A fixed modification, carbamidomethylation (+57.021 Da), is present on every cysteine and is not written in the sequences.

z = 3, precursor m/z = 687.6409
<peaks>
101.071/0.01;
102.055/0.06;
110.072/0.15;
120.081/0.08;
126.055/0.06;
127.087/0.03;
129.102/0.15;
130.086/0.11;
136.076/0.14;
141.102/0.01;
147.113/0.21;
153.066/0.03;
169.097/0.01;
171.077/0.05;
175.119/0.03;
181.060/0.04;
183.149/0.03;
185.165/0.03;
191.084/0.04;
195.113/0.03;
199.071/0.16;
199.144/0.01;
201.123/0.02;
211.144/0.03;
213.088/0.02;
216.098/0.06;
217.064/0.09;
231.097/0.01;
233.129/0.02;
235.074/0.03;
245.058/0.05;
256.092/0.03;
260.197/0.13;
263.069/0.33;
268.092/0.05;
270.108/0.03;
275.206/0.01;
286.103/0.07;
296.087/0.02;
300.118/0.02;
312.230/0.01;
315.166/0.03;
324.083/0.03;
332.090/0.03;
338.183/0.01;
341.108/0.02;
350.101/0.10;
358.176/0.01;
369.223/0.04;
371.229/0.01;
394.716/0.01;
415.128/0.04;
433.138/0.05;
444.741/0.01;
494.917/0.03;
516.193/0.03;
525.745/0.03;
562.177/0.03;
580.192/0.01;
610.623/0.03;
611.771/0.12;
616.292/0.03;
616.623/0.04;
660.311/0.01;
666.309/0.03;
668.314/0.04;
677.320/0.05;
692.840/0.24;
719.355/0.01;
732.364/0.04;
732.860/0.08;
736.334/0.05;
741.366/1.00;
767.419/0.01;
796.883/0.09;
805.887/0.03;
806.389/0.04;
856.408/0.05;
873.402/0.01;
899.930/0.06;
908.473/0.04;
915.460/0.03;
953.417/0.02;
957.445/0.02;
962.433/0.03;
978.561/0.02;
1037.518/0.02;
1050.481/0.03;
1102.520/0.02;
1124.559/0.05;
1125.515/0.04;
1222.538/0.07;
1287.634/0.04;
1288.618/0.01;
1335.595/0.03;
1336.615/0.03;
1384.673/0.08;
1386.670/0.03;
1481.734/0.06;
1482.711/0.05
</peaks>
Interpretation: M[+15.9949]DSTEPPYSESRFEEIK
Estimated confidence: almost certain, 99%
PTMs: oxidation on M1; Molecular formula: C88H133N21O34S; Calculated monoisotopic mass: 2059.9045 Da; Share of listed intensity explained: 64%; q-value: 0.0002; Neutral mass: 2059.901 Da; Order not fixed by the main ion series: P7-Y8, E10-E15
Fragment matches: 102.055 [imm(E)], 120.081 [imm(F)], 129.102 [y1-H2O], 130.086 [y1-NH3], 136.076 [imm(Y)], 147.113 [y1], 195.113 [int(PP)], 199.071 [b2-CH4SO], 213.088 [int(TE-H2O)], 231.097 [int(TE)], 235.074 [a2], 245.058 [b2-H2O], 260.197 [y2], 263.069 [b2], 286.103 [b3-CH4SO], 332.090 [b3-H2O], 350.101 [b3], 358.176 [int(PPY)], 371.229 [y3-H2O], 433.138 [b4-H2O], 516.193 [b5-CH4SO], 562.177 [b5-H2O], 580.192 [b5], 666.309 [parent-CH4SO^3+], 692.840 [y11^2+], 732.364 [y12-H2O^2+], 732.860 [y12-NH3^2+], 741.366 [y12^2+], 796.883 [y13-H2O^2+], 805.887 [y13^2+], 806.389 [y13^2+ iso1], 856.408 [y14^2+], 899.930 [y15^2+], 957.445 [y16^2+], 1037.518 [y8], 1124.559 [y9], 1384.673 [y11], 1481.734 [y12]

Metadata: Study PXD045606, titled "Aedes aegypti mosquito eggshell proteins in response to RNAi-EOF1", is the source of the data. Sample species: Aedes aegypti aegypti. Conditions of this sample: material: eggshell from mature ovarian follicles; extract: 6 M guanidine hydrochloride extraction, gel band; time: 4 days after blood meal. Peptides were generated by digestion with trypsin. The mass spectrometer was Q Exactive Plus.